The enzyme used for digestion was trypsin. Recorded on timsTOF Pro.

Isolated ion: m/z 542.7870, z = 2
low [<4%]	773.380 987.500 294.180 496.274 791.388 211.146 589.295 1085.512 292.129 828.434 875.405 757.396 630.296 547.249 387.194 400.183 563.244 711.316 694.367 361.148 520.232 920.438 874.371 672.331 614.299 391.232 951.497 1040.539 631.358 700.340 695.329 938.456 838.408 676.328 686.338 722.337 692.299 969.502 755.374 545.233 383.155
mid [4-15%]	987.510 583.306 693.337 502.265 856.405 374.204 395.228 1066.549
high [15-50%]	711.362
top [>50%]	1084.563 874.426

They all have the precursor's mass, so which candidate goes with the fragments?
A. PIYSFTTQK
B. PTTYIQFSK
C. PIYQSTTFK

Choice C (PIYQSTTFK). Counting the matched b and y ions gives 6 for A, 2 for B and 13 for C.

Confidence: almost certain
Marked peaks: 1084.563 precursor, 874.426 y7, 711.362 y6, 987.510 y8, 583.306 y5, 502.265 b4, 374.204 b3, 395.228 y3, 773.380 b7-H2O, 294.180 y2, 496.274 y4, 791.388 b7, 211.146 b2, 589.295 b5, 292.129 int. YQ, 920.438 b8-H2O, 672.331 b6-H2O, 938.456 b8, 969.502 y8-H2O